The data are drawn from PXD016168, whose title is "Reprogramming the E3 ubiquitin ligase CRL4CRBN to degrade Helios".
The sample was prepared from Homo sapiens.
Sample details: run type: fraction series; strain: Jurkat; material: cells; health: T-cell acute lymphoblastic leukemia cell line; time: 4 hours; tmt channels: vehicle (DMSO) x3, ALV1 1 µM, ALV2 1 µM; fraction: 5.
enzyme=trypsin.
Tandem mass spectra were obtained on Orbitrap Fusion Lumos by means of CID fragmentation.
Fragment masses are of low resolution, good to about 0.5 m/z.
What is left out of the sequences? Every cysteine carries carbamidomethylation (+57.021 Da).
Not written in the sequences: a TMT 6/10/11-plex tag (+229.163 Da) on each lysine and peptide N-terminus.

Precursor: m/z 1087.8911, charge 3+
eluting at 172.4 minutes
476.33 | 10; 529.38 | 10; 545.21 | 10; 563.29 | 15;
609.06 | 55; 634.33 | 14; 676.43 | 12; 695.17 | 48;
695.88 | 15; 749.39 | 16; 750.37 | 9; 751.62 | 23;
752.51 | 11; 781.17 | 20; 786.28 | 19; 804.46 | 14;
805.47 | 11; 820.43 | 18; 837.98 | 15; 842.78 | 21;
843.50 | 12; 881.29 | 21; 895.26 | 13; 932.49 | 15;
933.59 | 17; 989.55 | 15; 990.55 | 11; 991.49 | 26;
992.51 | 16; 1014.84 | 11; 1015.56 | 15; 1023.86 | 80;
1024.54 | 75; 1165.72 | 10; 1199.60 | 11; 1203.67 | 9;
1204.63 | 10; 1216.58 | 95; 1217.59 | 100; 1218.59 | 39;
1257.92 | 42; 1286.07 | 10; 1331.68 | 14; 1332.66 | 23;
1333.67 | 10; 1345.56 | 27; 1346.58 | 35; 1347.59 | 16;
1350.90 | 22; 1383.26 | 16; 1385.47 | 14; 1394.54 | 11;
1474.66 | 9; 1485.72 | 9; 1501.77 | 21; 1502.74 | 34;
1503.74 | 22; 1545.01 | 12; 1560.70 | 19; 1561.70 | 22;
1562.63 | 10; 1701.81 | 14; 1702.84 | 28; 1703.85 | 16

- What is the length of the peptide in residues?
  29 residues.

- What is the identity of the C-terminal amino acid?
  R = arginine.

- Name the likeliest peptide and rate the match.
  LSVFQQGVDQGLSLSQEPQGNADASSLTR
Conf.: very strong

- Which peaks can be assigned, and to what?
  476.33 → y4
529.38 → b3
563.29 → y5
609.06 → y12++
634.33 → y6
676.43 → b4
749.39 → y7
750.37 → y7 13C
781.17 → y15++
804.46 → b5
820.43 → y8
895.26 → b15++
932.49 → b6
989.55 → b7
990.55 → b7 13C
991.49 → y10
992.51 → y10 13C
1023.86 → b17++
1165.72 → y23++
1203.67 → b9
1216.58 → y12
1331.68 → b10
1345.56 → y13
1501.77 → b12
1560.70 → y15
1561.70 → y15 13C
1701.81 → b14